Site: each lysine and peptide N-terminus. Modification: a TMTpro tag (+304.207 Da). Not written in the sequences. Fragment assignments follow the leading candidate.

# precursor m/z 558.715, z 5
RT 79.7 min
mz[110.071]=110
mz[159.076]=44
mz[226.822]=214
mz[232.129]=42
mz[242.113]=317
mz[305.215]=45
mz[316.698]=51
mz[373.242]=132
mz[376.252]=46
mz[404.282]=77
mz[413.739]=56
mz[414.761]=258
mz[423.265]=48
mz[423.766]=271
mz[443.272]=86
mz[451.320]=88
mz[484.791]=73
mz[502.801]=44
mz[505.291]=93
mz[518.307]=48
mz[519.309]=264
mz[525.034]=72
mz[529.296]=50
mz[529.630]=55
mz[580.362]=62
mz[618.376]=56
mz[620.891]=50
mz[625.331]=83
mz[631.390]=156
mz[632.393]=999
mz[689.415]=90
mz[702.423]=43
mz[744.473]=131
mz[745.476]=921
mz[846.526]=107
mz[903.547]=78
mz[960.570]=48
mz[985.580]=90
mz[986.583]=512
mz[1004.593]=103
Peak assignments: 110.071 = immonium H | 505.291 = b2 | 689.415 = b4 | 451.320 = y1 | 625.331 = b8^2 | 580.362 = y2 | 413.739 = b5^2 | 618.376 = b3 | 620.891 = y5^2 | 376.252 = b1 | 305.215 = intact tag | 702.423 = y6^2
Call: AQ[Deamidated]IAHFFEHYKDLEK (90%)
PTMs: deamidation on Q2
Chemical formula: C112[13C]21H200N24[15N]6O34
Calculated monoisotopic mass: 2788.5370 Da
Backbone bonds with an ion: 10 of 14
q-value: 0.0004

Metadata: Digestion protease: trypsin. The experiment used Orbitrap Fusion Lumos as its mass spectrometer.